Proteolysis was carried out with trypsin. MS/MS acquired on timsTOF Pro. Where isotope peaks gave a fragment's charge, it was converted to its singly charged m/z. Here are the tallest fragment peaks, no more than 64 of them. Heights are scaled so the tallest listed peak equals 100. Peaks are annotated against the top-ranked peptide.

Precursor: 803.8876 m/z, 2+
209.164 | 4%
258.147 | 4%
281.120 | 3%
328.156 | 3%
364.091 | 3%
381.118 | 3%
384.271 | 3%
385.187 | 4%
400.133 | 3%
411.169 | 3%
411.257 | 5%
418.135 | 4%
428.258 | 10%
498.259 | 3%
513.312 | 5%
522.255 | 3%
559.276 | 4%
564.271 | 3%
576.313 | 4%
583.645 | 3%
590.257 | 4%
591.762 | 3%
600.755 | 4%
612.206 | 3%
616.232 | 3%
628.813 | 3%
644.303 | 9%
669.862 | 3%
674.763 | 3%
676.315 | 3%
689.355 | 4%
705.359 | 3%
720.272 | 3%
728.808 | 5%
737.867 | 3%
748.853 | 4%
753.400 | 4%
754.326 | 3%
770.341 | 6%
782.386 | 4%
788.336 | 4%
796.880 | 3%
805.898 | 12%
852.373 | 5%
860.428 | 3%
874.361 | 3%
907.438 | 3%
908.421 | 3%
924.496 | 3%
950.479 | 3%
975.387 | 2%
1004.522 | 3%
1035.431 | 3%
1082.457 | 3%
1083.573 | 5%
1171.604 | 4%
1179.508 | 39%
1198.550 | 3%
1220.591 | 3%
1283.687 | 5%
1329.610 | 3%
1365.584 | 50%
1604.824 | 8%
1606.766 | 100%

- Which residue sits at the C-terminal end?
  Lysine, written K.

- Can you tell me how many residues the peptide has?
  Number of residues: 13.

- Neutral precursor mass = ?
  Neutral mass = 2 × (m/z − 1.00728) = 1605.761 Da.

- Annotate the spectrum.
  385.19 is internal-WPT, 418.14 is internal-EC[Carbamidomethyl]Q, 428.26 is b3, 522.26 is b8++, 564.27 is y5, 590.26 is y10++, 852.37 is y7, 1082.46 is y9, 1179.51 is y10, 1329.61 is b11, 1365.58 is y11, 1606.77 is prec

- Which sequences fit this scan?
  KIWPTEC[Carbamidomethyl]QTGQMK
Posterior probability: 0.99

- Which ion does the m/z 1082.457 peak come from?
  Assignment for m/z 1082.457: y9, i.e. the last 9 residues (TECQTGQMK), charge 1+.

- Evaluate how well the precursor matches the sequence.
  The calculated m/z equals 803.8894; accordingly, the error equals -2.3 ppm.